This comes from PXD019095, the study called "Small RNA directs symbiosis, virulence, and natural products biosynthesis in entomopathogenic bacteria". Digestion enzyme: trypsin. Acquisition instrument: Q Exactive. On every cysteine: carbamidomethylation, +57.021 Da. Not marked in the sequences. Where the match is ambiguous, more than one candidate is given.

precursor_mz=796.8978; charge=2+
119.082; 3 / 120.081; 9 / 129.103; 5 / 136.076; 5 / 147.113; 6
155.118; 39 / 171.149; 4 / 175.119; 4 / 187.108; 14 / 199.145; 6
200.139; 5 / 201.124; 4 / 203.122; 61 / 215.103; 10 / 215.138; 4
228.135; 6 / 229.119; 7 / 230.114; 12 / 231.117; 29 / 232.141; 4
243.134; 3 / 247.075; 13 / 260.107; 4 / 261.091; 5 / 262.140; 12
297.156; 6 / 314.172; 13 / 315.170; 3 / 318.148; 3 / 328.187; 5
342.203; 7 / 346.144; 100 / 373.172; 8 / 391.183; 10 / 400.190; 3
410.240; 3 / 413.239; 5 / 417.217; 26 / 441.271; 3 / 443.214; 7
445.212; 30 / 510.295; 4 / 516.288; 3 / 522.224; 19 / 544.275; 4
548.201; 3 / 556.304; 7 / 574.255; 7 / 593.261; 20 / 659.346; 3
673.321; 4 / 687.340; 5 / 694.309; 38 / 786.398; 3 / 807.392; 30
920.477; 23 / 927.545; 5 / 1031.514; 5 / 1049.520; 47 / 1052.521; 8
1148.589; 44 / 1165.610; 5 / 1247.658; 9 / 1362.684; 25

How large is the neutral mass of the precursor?
The m/z less the proton mass (1.00728), all multiplied by 2, is 1591.781 Da.

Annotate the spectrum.
147.113: y1 +K, 262.140: y2 +D, 391.183: y3 +E, 522.224: y4 +M, 593.261: y5 +A, 694.309: y6 +T, 807.392: y7 +I, 920.477: y8 +L, 1049.520: y9 +E, 1148.589: y10 +V, 1247.658: y11 +V, 1362.684: y12 +D, 231.117: b2 +VM, 346.144: b3 +D, 445.212: b4 +V, 544.275: b5 +V, 673.321: b6 +E, 129.103: y1-H2O, 373.172: y3-H2O, 1031.514: y9-H2O, 203.122: a2, 318.148: a3, 417.217: a4, 516.288: a5, 171.149: int. VV-CO, 187.108: int. DV-CO, 199.145: int. VV, 201.124: int. VE-CO, 215.103: int. DV, 215.138: int. IT, 229.119: int. VE, 243.134: int. EL, 247.075: int. MD, 261.091: int. ME, 314.172: int. DVV, 328.187: int. VVE, 342.203: int. VEL, 441.271: int. VVEL, 443.214: int. DVVE, 315.170: int. DVV isotope

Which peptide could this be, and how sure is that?
VMDVVELITAMEDK (99%)